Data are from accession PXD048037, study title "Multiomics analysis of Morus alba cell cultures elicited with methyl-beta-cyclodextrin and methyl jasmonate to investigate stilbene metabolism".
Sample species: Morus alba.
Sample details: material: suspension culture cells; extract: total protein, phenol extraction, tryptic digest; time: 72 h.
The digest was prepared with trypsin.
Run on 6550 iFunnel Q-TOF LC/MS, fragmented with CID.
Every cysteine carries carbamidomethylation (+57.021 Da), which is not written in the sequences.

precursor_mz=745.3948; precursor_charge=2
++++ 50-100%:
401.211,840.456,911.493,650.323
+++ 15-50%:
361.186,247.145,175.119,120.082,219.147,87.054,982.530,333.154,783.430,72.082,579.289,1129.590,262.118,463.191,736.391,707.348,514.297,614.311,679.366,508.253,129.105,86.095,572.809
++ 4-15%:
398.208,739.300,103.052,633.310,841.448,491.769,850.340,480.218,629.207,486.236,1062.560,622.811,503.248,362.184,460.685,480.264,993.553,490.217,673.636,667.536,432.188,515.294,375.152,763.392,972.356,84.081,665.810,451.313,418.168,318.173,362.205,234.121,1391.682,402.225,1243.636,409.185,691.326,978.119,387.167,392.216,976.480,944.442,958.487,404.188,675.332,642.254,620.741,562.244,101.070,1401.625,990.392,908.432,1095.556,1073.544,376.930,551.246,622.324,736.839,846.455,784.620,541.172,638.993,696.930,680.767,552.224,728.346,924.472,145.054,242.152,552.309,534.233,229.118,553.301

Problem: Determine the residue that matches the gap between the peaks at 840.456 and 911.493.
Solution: Here the gap is 71.037, a match for alanine (A) with its residue mass of 71.037.

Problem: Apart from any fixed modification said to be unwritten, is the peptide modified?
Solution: No modifications to list.

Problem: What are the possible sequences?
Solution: VFNFAAGPATLPER
Assignment confidence: 99%
Could also be: none close

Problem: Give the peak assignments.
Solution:
imm. V 72.082
imm. L/I 86.095
imm. N 87.054
imm. F 120.082
y1 175.119
a2 219.147
FN-CO internal 234.121
b2 247.145
FN internal 262.118
NFA internal 333.154
b3 361.186
y7^2 392.216
y3 401.211
NFAA internal 404.188
FNF internal 409.185
FNFA internal 480.218
y10^2 491.769
b4 508.253
y4 514.297
b5 579.289
y12^2 622.324
b6-NH3 633.310
b6 650.323
b7 707.348
precursor-H2O^2 736.391
y7 783.430
y8 840.456
y9 911.493
b10-H2O 958.487
b10 976.480
y10 982.530
y11 1129.590
y12 1243.636

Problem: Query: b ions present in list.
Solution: b2, b3, b4, b5, b6, b7 and b10.

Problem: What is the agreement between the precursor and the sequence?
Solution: Calc. m/z 745.3935, error +1.7 ppm.

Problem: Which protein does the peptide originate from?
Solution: Phosphoserine aminotransferase (L484_026578, W9SMR2, Morus notabilis), residues 65 to 78.

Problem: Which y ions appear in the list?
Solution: y1, y3, y4, y7, y8, y9, y10, y11 and y12.